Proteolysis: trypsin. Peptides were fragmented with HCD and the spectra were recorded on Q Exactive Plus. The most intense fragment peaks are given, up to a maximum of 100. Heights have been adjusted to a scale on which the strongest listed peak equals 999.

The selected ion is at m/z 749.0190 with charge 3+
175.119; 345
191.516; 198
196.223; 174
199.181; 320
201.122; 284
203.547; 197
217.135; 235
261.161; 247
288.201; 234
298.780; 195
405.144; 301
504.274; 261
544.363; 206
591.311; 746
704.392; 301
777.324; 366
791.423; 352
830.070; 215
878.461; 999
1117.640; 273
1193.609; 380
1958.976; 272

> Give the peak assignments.
mz,ion
175.119,y(1) +R
288.201,y(2) +I
504.274,y(4) +SE
591.311,y(5) +S
704.392,y(6) +I
791.423,y(7) +S
878.461,y(8) +S
1193.609,y(11) +SDL
405.144,b(3) +M(ox)EQ
777.324,b(7)
201.122,internal LS

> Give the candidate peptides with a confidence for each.
M(ox)EQMLGAFQSDLSSISSEIR - fairly high

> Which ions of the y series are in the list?
y1, y2, y4, y5, y6, y7, y8 and y11.

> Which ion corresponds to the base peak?
m/z 878.461: y(8), the last 8 residues (SSISSEIR), charge 1+.

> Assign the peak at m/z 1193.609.
The peak at m/z 1193.609 belongs to y(11), i.e. the last 11 residues (SDLSSISSEIR), charge 1+.

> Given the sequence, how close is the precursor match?
The calculated value is m/z 749.0207, and the resulting error is -2.3 ppm.